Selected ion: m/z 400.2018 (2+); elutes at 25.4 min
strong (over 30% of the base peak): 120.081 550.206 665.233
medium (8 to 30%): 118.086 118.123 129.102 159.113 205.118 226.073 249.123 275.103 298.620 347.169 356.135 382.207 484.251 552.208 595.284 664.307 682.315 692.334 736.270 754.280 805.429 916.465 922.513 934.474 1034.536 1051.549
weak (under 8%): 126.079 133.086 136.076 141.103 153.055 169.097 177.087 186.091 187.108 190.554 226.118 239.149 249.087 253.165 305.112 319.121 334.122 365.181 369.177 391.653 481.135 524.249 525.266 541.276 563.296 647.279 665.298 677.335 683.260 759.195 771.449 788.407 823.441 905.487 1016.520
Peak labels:
- y(1), 118.09
- y(2), 205.12
- b(2), 169.10
- b(3), 226.12
- b(7), 595.28
- b(8), 682.32
- y(2)-H2O, 187.11
- b(8)-H2O, 664.31
- a(2), 141.10
Possible peptides:
* APGPSGQSV	0.90
Backbone bonds with an ion: 4 of 8
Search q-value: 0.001

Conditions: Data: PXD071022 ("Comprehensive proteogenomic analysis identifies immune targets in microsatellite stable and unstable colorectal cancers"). Species: Homo sapiens. Sample conditions: material: primary tumor tissue (large intestine); clinical group: mucinous adenocarcinoma; extract: HLA class I peptides (W6/32 immunoprecipitation). Note that the peptides were measured with no protease digestion. The experiment used Orbitrap Ascend as its mass spectrometer.